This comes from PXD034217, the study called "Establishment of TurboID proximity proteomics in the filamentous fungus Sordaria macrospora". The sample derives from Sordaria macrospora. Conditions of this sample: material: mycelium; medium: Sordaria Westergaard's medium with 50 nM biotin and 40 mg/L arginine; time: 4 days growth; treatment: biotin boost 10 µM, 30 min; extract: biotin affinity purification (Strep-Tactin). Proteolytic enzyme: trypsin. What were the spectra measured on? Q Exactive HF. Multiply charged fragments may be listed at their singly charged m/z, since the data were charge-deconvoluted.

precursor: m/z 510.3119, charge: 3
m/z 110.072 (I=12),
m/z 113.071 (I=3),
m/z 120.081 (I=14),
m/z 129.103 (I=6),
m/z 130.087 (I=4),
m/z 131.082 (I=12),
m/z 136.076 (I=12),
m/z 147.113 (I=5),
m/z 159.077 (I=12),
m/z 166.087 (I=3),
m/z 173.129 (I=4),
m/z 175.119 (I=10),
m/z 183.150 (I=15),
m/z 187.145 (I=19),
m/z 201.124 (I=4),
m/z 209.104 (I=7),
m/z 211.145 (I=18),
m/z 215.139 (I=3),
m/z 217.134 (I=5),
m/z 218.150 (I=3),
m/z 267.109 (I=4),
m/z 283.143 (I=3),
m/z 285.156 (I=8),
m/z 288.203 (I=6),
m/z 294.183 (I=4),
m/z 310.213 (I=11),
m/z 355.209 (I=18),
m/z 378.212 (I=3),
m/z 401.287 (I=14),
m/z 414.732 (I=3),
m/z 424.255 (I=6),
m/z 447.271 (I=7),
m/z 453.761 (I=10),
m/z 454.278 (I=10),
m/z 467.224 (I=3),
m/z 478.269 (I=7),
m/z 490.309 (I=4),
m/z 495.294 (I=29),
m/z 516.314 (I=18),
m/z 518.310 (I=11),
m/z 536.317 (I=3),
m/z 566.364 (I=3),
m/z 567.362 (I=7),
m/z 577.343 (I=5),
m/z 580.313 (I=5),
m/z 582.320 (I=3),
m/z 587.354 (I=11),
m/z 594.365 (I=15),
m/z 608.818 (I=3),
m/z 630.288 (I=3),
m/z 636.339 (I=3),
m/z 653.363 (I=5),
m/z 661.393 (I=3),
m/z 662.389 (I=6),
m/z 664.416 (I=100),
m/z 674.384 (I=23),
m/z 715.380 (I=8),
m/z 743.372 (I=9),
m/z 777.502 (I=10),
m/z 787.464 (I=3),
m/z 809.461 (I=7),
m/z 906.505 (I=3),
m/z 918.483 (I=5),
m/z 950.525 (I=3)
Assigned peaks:
110.07	imm. H
129.10	y1-H2O
130.09	y1-NH3
131.08	a2
147.11	y1
159.08	b2
201.12	y2-NH3
218.15	y2
285.16	internal VNA
310.21	internal PLV
355.21	y3
424.26	internal PLVN
447.27	internal PLVH
454.28	y4
495.29	internal PLVNA
518.31	internal PLVHA
567.36	y5
582.32	b6
594.37	internal PLVNAV
636.34	b7-NH3
653.36	b7
664.42	y6
777.50	y7
Putative IDs:
1. ASPLVNAVIPLVHAK, 0.99
Modifications: none; Calculated mass: 1527.9137 Da; Mass error: +0.1 ppm; Intensity explained: 51%; Source protein: arginine--tRNA ligase (SMACR_08028, A0A8S8ZRE2); Species: Sordaria macrospora; Order not fixed by the main ion series: A1-S2, P3-N6